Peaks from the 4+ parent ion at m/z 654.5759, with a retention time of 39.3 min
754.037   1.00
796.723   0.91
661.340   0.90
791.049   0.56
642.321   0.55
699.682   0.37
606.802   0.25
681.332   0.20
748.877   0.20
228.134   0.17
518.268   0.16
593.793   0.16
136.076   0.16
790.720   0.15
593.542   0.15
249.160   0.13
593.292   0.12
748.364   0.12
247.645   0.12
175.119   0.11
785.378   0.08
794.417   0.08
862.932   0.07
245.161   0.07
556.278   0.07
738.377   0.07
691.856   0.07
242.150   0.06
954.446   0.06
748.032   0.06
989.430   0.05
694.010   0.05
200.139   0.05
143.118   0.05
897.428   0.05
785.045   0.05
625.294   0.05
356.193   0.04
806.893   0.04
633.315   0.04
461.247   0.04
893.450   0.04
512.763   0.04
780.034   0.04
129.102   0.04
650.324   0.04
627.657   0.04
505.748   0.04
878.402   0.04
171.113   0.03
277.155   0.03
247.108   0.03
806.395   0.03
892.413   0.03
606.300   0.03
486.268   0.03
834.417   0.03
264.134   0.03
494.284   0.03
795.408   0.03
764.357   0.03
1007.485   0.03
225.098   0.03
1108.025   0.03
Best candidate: GGIQYDTRLDNVATSNSSIEYRR
Est. probability: 99%
Calculated monoisotopic mass: 2614.2736 Da
Precursor mass error: +0.4 ppm
Matched intensity: 66%
Backbone bonds with an ion: 16 of 22
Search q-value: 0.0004
From protein: LPS-assembly protein LptD (lptD, Q8XA13)
Fragment ions: {"175.119": "y(1)", "494.284": "y(3)", "247.645": "y(3)^2", "512.763": "y(8)^2", "556.278": "y(9)^2", "606.802": "y(10)^2", "642.321": "y(11)^2", "691.856": "y(12)^2", "748.877": "y(13)^2", "806.395": "y(14)^2", "862.932": "y(15)^2", "627.657": "y(16)^3", "661.340": "y(17)^3", "699.682": "y(18)^3", "754.037": "y(19)^3", "796.723": "y(20)^3", "834.417": "y(21)^3", "228.134": "b(3)", "356.193": "b(4)", "606.300": "y(4)-NH3", "893.450": "y(7)-NH3", "1007.485": "y(8)-NH3", "633.315": "y(11)-H2O^2", "200.139": "a(3)", "650.324": "p-NH3^4", "143.118": "internal GI-CO", "171.113": "internal GI", "242.150": "internal IQ", "486.268": "internal DTRL", "136.076": "immonium Y", "806.893": "y(14)^2 isotope"}

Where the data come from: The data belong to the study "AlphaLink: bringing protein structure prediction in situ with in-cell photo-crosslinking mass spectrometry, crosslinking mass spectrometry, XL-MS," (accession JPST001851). Species of origin: Escherichia coli. Sample conditions: run type: fraction series; strain: K12; material: cells; treatment: photo-leucine labelling and in-cell UV crosslinking; dose: 0.75 mM photo-leucine; time: 22 h growth; medium: M9 minimal medium with 0.2% glucose; extract: membrane fraction, crosslinked peptides enriched by SCX and SEC; fraction: SCX20_SEC10. Enzyme: trypsin. Acquisition was done on Orbitrap Fusion Lumos.